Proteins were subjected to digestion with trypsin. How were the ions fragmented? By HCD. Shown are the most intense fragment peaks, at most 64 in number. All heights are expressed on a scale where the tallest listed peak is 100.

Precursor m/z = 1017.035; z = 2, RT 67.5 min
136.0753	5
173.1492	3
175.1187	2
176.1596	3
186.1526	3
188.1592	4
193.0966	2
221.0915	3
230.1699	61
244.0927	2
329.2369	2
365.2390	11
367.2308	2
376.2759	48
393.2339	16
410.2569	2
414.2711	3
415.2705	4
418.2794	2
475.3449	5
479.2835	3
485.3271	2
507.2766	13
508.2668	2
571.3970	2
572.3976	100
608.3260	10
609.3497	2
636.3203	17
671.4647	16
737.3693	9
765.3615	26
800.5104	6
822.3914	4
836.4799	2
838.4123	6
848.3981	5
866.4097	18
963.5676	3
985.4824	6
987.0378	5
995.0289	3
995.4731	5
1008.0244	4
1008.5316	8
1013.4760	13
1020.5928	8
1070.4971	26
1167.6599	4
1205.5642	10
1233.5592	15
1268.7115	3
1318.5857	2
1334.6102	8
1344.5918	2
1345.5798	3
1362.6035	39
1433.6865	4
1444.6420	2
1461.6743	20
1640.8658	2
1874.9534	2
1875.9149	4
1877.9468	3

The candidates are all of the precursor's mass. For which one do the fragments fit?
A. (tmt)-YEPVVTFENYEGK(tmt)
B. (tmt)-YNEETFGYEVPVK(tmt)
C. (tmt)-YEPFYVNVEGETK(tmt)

Answer: B
Matched b and y ions per candidate: 3 for A, 19 for B and 3 for C.

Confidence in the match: 99%
Fragment annotation:
ion	m/z
y1	376.2759
y2	475.3449
y3	572.3976
y4	671.4647
y5	800.5104
y6	963.5676
y7	1020.5928
y8	1167.6599
y9	1268.7115
b1	393.2339
b2	507.2766
b3	636.3203
b4	765.3615
b5	866.4097
b6	1013.4760
b7	1070.4971
b8	1233.5592
b9	1362.6035
b10	1461.6743
b5-H2O	848.3981
b6-H2O	995.4731
b9-H2O	1344.5918
b9-NH3	1345.5798
b10-NH3	1444.6420
a1	365.2390
a2	479.2835
a3	608.3260
a4	737.3693
a5	838.4123
a6	985.4824
a8	1205.5642
a9	1334.6102
a10	1433.6865
precursor-H2O++	1008.0244
precursor-NH3++	1008.5316
GY-CO internal	193.0966
GY internal	221.0915
NE internal	244.0927
immonium Y	136.0753
whole tag	230.1699